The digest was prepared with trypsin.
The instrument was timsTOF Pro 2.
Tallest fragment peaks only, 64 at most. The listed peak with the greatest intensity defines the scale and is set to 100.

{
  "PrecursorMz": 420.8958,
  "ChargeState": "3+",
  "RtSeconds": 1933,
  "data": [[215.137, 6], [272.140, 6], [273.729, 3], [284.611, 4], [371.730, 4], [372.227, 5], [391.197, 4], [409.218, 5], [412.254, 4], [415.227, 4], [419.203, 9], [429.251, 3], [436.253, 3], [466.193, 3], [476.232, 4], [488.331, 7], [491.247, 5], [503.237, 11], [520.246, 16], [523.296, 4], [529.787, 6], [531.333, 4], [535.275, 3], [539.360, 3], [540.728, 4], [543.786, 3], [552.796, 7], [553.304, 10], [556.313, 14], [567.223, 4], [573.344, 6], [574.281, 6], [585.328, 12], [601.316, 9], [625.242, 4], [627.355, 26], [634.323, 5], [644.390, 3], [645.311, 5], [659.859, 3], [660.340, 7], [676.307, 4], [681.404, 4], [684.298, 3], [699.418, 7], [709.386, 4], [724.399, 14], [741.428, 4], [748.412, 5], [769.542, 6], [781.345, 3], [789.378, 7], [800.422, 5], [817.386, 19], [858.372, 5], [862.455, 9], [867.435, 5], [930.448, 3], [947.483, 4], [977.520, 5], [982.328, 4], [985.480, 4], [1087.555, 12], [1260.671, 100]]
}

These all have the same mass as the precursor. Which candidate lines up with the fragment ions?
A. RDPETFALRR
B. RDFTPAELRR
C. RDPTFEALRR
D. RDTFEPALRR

The answer is B. For the b and y ions, the match counts are 4 for A, 9 for B, 5 for C and 6 for D.

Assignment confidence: 99%
Labelled peaks: 1260.671: prec, 627.355: y5-NH3, 817.386: b7, 520.246: b4, 556.313: y4-NH3, 724.399: y6-NH3, 1087.555: y9-NH3, 419.203: b3, 552.796: y9²⁺, 573.344: y4, 272.140: b2, 741.428: y6, 415.227: prec-NH3³⁺, 543.786: b9²⁺, 644.390: y5, 535.275: b9-NH3²⁺